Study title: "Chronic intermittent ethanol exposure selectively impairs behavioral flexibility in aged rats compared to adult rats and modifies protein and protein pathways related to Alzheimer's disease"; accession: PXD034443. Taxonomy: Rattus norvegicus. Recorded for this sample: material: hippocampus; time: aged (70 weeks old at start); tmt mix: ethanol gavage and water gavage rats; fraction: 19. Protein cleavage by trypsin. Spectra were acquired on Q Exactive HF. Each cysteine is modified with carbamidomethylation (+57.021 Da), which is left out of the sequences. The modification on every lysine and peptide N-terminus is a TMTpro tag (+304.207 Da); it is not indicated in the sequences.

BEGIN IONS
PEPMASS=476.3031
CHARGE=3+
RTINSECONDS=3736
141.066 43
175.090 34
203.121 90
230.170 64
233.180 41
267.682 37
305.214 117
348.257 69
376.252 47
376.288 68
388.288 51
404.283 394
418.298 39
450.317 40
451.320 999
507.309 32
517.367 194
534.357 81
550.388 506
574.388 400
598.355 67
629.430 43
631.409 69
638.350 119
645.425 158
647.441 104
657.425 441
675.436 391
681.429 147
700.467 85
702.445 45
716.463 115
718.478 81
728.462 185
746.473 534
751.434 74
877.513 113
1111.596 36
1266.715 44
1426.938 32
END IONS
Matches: {"VIGTAMVK": "confident"}
Modified residues: only the fixed ones
Formula: C52[13C]14H117N11[15N]4O16S
Precursor mass error: +0.0 ppm
Backbone bonds with an ion: 7 of 7
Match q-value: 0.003
Precursor neutral mass: 1425.887 Da
Peaks accounted for:
m/z 451.32: y1
m/z 746.47: b5
m/z 550.39: y2
m/z 657.43: b4-H2O
m/z 574.39: b3
m/z 404.28: b1
m/z 675.44: b4
m/z 517.37: b2
m/z 728.46: b5-H2O
m/z 681.43: y3
m/z 305.21: cleaved tag
m/z 877.51: b6
m/z 647.44: a4
m/z 718.48: a5
m/z 376.29: a1